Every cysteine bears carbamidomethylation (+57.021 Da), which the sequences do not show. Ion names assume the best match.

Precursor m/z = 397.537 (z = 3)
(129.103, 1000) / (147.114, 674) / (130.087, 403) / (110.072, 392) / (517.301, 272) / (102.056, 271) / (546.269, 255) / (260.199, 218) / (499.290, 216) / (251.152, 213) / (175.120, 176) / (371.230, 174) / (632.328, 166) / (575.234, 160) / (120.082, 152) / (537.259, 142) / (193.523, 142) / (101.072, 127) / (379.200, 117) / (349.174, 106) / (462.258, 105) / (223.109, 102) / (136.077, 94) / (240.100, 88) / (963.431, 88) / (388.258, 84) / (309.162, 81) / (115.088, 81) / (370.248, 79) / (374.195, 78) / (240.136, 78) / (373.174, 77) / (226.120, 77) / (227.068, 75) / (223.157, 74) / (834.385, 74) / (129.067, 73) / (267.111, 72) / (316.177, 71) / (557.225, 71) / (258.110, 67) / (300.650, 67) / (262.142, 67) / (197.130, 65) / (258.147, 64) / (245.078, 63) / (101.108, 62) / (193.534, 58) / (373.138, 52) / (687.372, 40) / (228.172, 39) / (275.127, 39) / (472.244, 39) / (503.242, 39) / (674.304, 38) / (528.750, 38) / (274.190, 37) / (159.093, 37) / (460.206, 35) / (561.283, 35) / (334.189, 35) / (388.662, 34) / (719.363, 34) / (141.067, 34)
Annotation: 147.114 y1+ +K | 260.199 y2+ +I | 388.258 y3+ +Q | 517.301 y4+ +E | 632.328 y5+ +D | 719.363 y6+ +S | 834.385 y7+ +D | 963.431 y8+ +E | 546.269 y9++ +K | 228.172 b2+ +VK | 472.244 b4+ +ED | 674.304 b6+ +SD | 129.103 y1-H2O+ | 130.087 y1-NH3+ | 370.248 y3-H2O+ | 371.230 y3-NH3+ | 499.290 y4-H2O+ | 537.259 y9-H2O++ | 373.138 int. DEQ | 373.174 int. KED | 460.206 int. KEDS | 101.072 immonium Q | 101.108 immonium K | 102.056 immonium E
Suggested sequence: VKEDSDEQIK 99%
Modified residues: none
Formula: C49H83N13O21
Bond coverage: 9 of 9
From protein: Uveal autoantigen with coiled-coil domains and ankyrin repeats (UACA, Q9BZF9)
Location: 484-493
Neutral mass: 1189.589 Da
Stretches of unproven order: none

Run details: The sample analysed here came from Homo sapiens. Protein cleavage by trypsin. MS2 fragmentation method: HCD.